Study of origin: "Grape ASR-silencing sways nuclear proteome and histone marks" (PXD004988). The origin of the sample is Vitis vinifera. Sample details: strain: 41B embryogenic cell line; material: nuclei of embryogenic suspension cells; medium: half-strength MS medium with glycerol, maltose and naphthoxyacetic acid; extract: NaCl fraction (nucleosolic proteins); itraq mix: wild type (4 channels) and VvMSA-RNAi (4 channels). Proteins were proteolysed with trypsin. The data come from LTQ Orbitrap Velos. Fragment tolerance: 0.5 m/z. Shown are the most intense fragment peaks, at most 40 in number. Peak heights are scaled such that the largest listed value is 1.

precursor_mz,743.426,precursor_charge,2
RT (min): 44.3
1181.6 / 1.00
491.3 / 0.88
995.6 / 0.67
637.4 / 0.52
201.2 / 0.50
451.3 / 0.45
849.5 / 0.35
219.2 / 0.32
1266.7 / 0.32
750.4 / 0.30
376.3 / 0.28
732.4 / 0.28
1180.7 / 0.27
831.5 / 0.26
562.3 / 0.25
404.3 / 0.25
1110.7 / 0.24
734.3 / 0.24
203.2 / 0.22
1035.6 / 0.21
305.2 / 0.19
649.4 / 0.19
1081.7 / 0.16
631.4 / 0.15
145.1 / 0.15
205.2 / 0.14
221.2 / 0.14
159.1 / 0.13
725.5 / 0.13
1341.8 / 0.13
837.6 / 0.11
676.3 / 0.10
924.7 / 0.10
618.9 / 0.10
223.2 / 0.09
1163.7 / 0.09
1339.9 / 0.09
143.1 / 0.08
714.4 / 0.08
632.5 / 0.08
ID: [iTRAQ8plex]-ADASTVWK[iTRAQ8plex]
Match probability: 99%
Theoretical neutral mass: 1484.8449 Da
Intensity explained: 56%
Backbone bonds with an ion: 7 of 7
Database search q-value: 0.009
Measured neutral mass: 1484.837 Da
Stretches of unproven order: none
Peak annotations:
| m/z | ion |
|---|---|
| 451.3 | y1+ |
| 637.4 | y2+ |
| 837.6 | y4+ |
| 924.7 | y5+ |
| 995.6 | y6+ |
| 1110.7 | y7+ |
| 376.3 | b1+ |
| 491.3 | b2+ |
| 562.3 | b3+ |
| 649.4 | b4+ |
| 750.4 | b5+ |
| 849.5 | b6+ |
| 1035.6 | b7+ |
| 631.4 | b4-H2O+ |
| 732.4 | b5-H2O+ |
| 831.5 | b6-H2O+ |
| 734.3 | prec-H2O++ |
| 159.1 | Imm-W |
| 632.5 | b4-H2O+ iso1 |